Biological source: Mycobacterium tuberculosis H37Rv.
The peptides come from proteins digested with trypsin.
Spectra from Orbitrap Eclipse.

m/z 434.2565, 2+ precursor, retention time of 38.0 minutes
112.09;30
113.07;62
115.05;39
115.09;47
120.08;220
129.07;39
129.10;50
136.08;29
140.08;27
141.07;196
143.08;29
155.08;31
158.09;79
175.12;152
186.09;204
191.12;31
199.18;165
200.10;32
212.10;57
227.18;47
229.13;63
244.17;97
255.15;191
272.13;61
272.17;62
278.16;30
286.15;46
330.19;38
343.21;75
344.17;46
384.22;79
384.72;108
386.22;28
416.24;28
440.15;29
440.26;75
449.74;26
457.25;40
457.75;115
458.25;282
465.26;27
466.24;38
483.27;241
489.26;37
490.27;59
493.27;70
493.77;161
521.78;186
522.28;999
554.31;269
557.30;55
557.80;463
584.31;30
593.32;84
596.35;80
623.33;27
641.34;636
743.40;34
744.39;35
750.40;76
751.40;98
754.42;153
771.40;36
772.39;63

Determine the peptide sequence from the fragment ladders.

Precursor m/z 434.2565 at 2+ works out to 866.498 Da neutral mass.

y series read C-terminus first; origin at water plus a proton (19.018):
y1 175.12: +156.10 = R
y2 272.17: +97.05 = P
y3 343.21: +71.04 = A
y4 440.26: +97.05 = P
y6 584.31: +144.05 = possibly G + S (order not shown)
y7 641.34: +57.03 = G
y8 754.42: +113.08 = L/I
Between the last y ion and the whole peptide (MH+): 113.09 = L/I

Together the steps give LLG<144.05>PAPR, with each open stretch written as its mass. Read L as L or I.

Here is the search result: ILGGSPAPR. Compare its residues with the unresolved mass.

The gap of 144.05 is GS, calculated 144.053.
Its calculated mass is 866.497 Da, and the precursor gives 866.498.

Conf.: confident
Peak labels: 175.12 is y1, 272.17 is y2, 343.21 is y3, 440.26 is y4, 584.31 is y6, 641.34 is y7, 754.42 is y8, 227.18 is b2, 158.09 is y1-NH3, 255.15 is y2-NH3, 623.33 is y7-H2O, 199.18 is a2, 112.09 is immonium R-NH3
Likely co-fragmented peptide: DGVIPPNR (2+, m/z 434.24): 272.13 is b3, 386.22 is y3, 483.27 is y4, 596.35 is y5